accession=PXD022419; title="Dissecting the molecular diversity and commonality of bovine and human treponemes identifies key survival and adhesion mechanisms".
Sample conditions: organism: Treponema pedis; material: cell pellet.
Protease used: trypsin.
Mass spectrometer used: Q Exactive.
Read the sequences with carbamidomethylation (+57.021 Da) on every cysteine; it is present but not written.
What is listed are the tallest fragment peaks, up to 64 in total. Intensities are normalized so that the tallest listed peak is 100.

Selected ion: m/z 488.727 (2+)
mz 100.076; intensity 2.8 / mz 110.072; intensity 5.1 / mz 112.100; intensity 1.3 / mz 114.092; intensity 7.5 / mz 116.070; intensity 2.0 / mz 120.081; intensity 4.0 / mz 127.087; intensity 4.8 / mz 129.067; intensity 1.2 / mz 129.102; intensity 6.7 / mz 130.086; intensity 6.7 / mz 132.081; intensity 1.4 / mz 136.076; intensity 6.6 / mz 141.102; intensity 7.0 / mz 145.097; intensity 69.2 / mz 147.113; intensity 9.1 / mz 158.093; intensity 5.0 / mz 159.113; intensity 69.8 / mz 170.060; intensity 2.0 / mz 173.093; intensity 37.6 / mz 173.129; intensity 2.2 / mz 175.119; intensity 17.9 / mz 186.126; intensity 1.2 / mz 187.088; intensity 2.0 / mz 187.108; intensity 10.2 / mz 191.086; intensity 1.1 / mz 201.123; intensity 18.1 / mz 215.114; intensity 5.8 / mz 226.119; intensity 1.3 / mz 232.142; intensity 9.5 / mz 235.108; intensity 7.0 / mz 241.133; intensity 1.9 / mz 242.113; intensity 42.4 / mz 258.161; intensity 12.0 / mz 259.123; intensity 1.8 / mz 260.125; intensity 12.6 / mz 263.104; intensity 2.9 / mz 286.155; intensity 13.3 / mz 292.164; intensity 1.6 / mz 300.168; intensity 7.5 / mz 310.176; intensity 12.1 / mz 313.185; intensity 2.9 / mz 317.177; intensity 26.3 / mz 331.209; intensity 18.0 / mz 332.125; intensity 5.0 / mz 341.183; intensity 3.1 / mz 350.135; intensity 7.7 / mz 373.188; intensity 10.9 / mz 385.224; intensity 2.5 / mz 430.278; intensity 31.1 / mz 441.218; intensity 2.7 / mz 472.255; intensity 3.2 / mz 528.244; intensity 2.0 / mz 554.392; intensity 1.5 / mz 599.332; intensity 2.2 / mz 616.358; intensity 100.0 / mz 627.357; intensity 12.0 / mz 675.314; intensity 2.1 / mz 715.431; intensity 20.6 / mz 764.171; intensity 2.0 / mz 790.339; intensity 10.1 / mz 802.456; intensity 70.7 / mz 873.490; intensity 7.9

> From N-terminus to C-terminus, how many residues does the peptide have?
8 residues in total.

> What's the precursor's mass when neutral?
It is 975.439 Da, since (m/z − 1.00728) × 2 gives that value.

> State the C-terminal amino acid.
Lysine [K].

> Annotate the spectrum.
120.081: imm. F
129.102: y1-H2O
130.086: y1-NH3
136.076: imm. Y
147.113: y1
159.113: a2
187.108: b2
292.164: y2-H2O
310.176: y2
441.218: y3
528.244: y4
675.314: y5
790.339: y6

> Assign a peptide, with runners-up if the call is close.
SVDFSMYK
ID confidence: confident
Next best: none
Likely interfering peptide: TASVWVVGR [z=2] - b2 173.093, y1 175.119, y2 232.142, b3 260.125, y3 331.209, y4 430.278, y5 616.358, y7 802.456, y8 873.490